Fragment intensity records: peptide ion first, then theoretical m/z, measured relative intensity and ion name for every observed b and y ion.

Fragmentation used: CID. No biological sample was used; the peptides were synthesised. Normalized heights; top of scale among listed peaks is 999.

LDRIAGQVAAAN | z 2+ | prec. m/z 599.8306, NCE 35
204.098 120 y2
275.135 90 y3
313.685 40 b6²⁺
346.172 120 y4
385.219 30 b3
427.248 60 b8²⁺
445.241 180 y5
462.767 170 b9²⁺
485.775 40 y10²⁺
498.303 849 b4
533.804 999 b11²⁺
543.289 30 y11²⁺
569.341 180 b5
573.299 70 y6
626.362 50 b6
630.321 90 y7
701.358 60 y8
754.421 250 b7
814.442 30 y9
853.489 370 b8
924.526 380 b9
970.543 20 y10
995.563 420 b10
1066.600 210 b11

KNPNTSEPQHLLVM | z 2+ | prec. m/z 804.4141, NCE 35
555.289 10 b5
567.270 90 b10²⁺
612.354 20 y5
623.812 260 b11²⁺
642.321 10 b6
680.354 370 b12²⁺
683.345 20 y12²⁺
729.889 999 b13²⁺
740.412 60 y6
771.363 110 b7
837.465 80 y7
966.508 10 y8
996.474 40 b9
1053.540 20 y9
1133.533 40 b10
1154.587 10 y10
1246.617 20 b11
1365.683 80 y12
1479.726 10 y13

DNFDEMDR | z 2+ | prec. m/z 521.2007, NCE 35
175.119 70 y1
230.077 470 b2
290.146 170 y2
377.146 230 b3
406.666 220 y6²⁺
421.186 390 y3
463.687 70 y7²⁺
492.173 120 b4
550.229 430 y4
621.215 100 b5
665.256 999 y5
752.256 40 b6
812.324 989 y6
867.283 50 b7

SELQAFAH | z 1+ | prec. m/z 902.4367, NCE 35
330.166 190 b3
374.182 390 y3
445.219 250 y4
458.225 70 b4
529.262 290 b5
573.278 120 y5
676.330 500 b6
686.362 789 y6
747.367 999 b7
815.405 30 y7